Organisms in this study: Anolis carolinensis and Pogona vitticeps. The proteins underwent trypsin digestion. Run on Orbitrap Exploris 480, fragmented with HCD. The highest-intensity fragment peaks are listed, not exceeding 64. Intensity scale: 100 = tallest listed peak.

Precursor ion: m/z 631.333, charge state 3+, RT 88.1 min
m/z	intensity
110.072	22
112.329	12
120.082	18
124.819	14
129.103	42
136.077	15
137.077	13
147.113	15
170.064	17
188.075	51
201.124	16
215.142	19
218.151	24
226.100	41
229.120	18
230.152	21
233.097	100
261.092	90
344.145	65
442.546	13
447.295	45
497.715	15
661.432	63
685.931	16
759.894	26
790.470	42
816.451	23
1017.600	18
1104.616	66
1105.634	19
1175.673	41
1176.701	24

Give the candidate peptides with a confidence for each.
MEIDDLASNLETITKAK, near certain, 99%

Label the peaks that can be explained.
233.10 a_2; 261.09 b_2; 344.15 IDD internal; 661.43 y_6; 447.30 y_4; 790.47 y_7; 129.10 y_1-18; 1175.67 y_11; 218.15 y_2; 816.45 y_15^2; 230.15 TK internal; 215.14 TI internal; 229.12 ID internal; 1017.60 y_9; 201.12 y_2-17; 147.11 y_1

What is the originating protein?
Myosin-3 (LOC110075072, A0ABM5FM89, Pogona vitticeps), residues 1265 to 1281.

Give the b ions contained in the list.
b2.